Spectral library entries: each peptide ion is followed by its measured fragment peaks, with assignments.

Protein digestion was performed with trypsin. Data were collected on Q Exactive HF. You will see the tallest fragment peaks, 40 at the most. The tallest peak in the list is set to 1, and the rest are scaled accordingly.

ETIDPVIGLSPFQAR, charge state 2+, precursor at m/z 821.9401
110.072=0.095
116.071=0.136
120.081=0.097 [immonium F]
136.076=0.093
169.131=0.385 [internal PV-CO]
183.144=0.148
185.110=0.136
186.124=0.122
197.129=0.288 [internal PV]
201.123=0.084 [internal LS]
211.144=0.144
213.088=0.291 [b2-H2O]
215.139=0.095 [internal TI]
217.121=0.119
227.104=0.093
229.142=0.430
230.125=0.124
231.098=0.139 [b2]
244.129=0.202
245.124=0.084
280.166=0.092 [internal LSP-H2O]
284.137=0.149
298.173=0.108 [internal LSP]
308.161=0.103
310.212=0.089 [internal PVI]
312.157=0.159 [internal DPV]
326.180=0.224
383.230=0.113
441.198=0.117 [b4-H2O]
472.275=0.140
583.322=0.086
618.337=0.201 [y5]
705.366=0.350 [y6]
818.453=0.138 [y7]
827.428=0.103
875.472=1.000 [y8]
988.556=0.581 [y9]
1087.627=0.095 [y10]
1184.676=0.624 [y11]
1299.700=0.124 [y12]
Confidence: good, 90%